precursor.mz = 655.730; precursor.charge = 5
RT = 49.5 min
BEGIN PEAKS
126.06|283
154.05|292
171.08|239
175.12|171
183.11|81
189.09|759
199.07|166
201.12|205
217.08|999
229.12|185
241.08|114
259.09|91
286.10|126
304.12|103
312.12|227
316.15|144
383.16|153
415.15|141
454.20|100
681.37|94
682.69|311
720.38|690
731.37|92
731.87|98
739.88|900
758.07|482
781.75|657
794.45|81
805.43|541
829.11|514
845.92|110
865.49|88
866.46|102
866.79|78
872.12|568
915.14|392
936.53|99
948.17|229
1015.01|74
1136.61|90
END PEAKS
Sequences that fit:
1. SESEVEEAAAIIAQRPDNPREFFKQQER (confidence 0.99)
Modifications: none
Molecular formula: C140H220N42O49
Theoretical neutral mass: 3273.6014 Da
Matched intensity: 82%
Protein's organism: Homo sapiens
Observed mass: 3273.614 Da
Order not shown by the fragments: S1-E2, A13-R15, P16-D17, N18-E27
Interpreted peaks: 175.12 [y1 +R], 739.88 [y11 2+], 845.92 [y13 2+ +PD], 682.69 [y16 3+ +AQR], 720.38 [y17 3+ +I], 1136.61 [y18 2+ +I], 758.07 [y18 3+], 781.75 [y19 3+ +A], 805.43 [y20 3+ +A], 829.11 [y21 3+ +A], 872.12 [y22 3+ +E], 915.14 [y23 3+ +E], 948.17 [y24 3+ +V], 217.08 [b2 +SE], 304.12 [b3 +S], 731.37 [y11-NH3 2+], 1015.01 [y16-NH3 2+], 199.07 [b2-H2O], 286.10 [b3-H2O], 415.15 [b4-H2O], 189.09 [a2], 201.12 [internal EV-CO], 229.12 [internal EV], 241.08 [internal EE-H2O], 259.09 [internal EE], 316.15 [internal SEV], 731.87 [y11-NH3 2+ 13C]

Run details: The sample was obtained from Homo sapiens. Protease used: trypsin. The peptide ions were fragmented by HCD.